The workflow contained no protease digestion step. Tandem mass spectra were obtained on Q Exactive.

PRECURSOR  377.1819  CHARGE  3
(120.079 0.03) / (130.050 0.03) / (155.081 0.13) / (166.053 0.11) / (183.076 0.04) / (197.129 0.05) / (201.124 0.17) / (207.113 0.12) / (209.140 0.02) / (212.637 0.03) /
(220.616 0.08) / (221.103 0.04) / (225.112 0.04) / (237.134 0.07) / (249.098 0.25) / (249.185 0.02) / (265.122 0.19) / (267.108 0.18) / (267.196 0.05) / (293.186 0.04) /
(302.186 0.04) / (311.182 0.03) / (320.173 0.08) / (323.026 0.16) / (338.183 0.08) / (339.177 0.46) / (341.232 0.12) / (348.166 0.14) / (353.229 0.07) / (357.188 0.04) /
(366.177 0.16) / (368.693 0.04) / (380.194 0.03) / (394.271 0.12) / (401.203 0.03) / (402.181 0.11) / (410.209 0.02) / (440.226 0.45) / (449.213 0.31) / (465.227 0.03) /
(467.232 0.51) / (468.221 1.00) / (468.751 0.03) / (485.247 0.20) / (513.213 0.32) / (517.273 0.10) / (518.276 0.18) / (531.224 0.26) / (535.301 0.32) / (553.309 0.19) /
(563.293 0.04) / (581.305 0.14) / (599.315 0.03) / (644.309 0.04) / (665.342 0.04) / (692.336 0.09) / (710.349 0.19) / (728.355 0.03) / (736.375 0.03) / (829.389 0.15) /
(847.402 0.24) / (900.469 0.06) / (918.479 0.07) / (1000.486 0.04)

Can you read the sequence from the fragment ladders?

Neutral precursor mass: 1128.524 Da, from m/z 377.1819 at charge 3+.

y fragments, read from the C-terminus, starting with one water and one proton (19.018):
y1 166.053: +147.035 = M(+15.99)
y2 265.122: +99.069 = V
y3 402.181: +137.059 = H
y4 531.224: +129.043 = E
y5 644.309: +113.085 = L/I
y 1000.486: +356.177 = a gap, not read here
Going from the last y ion to the whole peptide (MH+): 129.05 = E

Take a proton (1.007) as the start and read the b series from the N-terminus:
b 357.188: +356.181 = a gap, not read here
b 599.315: +242.127 = maybe E + L/I, or K + N; order not shown
b 728.355: +129.040 = E
From the end of the b ladder to the whole peptide (MH+, less water): 383.17 = a gap, not read here

Given the precursor mass, the b ion at 357.188 and the y ion at 1000.486 break bonds that are 227.14 apart: maybe A + R, or L/I + N, or Q + V; order not shown
Given the precursor mass, the b ion at 357.188 and the y ion at 644.309 break bonds that are 129.04 apart: E

Together the steps give E[gap 227.14]ELEHVM(ox), with each open stretch written as its mass. Any L could be I.

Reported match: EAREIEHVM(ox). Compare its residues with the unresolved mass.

227.14 Da is AR, whose residues add up to 227.138.
Its calculated mass is 1128.523 Da, and the precursor gives 1128.524.

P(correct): 99%
Interpreted peaks: y1 (166.05), b2-H2O (183.08), y2-CH4SO (201.12), y2 (265.12), y3-CH4SO (338.18), b3-H2O (339.18), internal EHV-H2O (348.17), b3 (357.19), internal EHV (366.18), internal IEH (380.19), y3 (402.18), y7²⁺ (465.23), b4-H2O (468.22), y4-H2O (513.21), y4 (531.22), b5-H2O (581.31), b5 (599.32), y5 (644.31), b6-H2O (710.35), b6 (728.36), b7-H2O (847.40), y8 (1000.49)